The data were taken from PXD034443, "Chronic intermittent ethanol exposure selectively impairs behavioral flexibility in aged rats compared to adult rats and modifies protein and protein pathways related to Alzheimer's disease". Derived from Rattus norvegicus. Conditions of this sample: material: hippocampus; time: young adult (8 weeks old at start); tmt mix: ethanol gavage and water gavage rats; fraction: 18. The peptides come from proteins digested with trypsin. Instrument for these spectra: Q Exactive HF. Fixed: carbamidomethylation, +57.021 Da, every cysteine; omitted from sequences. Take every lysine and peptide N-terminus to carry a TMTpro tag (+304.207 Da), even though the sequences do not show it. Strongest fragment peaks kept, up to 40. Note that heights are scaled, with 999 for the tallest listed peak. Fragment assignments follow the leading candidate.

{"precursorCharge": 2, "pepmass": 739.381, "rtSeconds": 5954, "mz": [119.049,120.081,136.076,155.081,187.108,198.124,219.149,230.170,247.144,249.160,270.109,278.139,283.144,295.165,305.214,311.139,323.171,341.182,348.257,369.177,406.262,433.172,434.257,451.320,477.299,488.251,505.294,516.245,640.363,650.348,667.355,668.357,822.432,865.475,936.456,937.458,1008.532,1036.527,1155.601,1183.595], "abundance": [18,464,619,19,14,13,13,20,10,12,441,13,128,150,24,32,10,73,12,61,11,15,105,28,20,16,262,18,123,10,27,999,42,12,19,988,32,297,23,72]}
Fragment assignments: y(2) +YL (295.17); b(1) +E (434.26); b(2) +A (505.29); b(3) +Y (668.36); b(5) +PG (822.43); b(6) +D (937.46); b(7) +V (1036.53); b(8) +F (1183.60); b(3)-H2O (650.35); a(1) (406.26); a(2) (477.30); a(3) (640.36); a(7) (1008.53); a(8) (1155.60); int(PG) (155.08); int(VF-CO) (219.15); int(VF) (247.14); int(PGD) (270.11); int(FY-CO) (283.14); int(FY) (311.14); int(PGDV) (369.18); int(YPGD) (433.17); int(PGDVF) (516.25); imm(F) (120.08); imm(Y) (136.08); tag ion (305.21)
Peptide: EAYPGDVFYL
Chance of being right: 0.99
Elemental formula: C65[13C]7H101N11[15N]2O20
Matched intensity: 95%
Bonds covered: 7 of 9
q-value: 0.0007
Measured neutral mass: 1476.747 Da
Cleavage: one end was not made by the enzyme
Residues the ladder does not order: P4-G5, Y9-L10